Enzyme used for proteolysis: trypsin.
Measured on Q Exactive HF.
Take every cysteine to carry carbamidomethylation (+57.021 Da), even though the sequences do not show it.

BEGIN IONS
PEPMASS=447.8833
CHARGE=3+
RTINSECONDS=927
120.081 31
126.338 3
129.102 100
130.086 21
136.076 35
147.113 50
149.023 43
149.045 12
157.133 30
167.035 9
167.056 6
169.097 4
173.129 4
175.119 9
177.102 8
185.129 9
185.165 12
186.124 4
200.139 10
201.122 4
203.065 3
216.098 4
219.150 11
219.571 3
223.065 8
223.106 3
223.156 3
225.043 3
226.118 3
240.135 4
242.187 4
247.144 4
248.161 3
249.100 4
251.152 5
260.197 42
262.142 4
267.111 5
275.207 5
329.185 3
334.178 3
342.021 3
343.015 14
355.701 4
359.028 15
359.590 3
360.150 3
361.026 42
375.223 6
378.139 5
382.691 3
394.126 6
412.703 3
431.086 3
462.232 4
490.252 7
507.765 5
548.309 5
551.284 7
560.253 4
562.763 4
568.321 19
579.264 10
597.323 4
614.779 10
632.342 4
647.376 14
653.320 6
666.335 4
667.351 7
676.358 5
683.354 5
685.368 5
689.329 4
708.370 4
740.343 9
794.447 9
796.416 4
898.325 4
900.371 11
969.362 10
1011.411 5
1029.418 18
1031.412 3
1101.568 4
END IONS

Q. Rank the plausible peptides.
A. LAKECSYDDIK [near certain]

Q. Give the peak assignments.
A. 129.102 y1-18, 130.086 y1-17, 136.076 immonium Y, 147.113 y1, 157.133 a2, 185.129 b2, 242.187 y2-18, 260.197 y2, 329.185 AKE internal, 375.223 y3, 394.126 YDD internal, 490.252 y4, 579.264 y9(2+), 614.779 y10(2+), 653.320 y5, 689.329 b6, 740.343 y6, 900.371 y7, 1011.411 y8-18, 1029.418 y8

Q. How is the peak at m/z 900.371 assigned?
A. m/z 900.371, ion y7, the last 7 residues (CSYDDIK), charge 1+.

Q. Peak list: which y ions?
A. y1, y2, y3, y4, y5, y6, y7, y8, y9 and y10.

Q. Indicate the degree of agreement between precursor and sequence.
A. Referenced to the computed m/z of 447.8833, the error is -0.1 ppm.

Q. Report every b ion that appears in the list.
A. b2 and b6.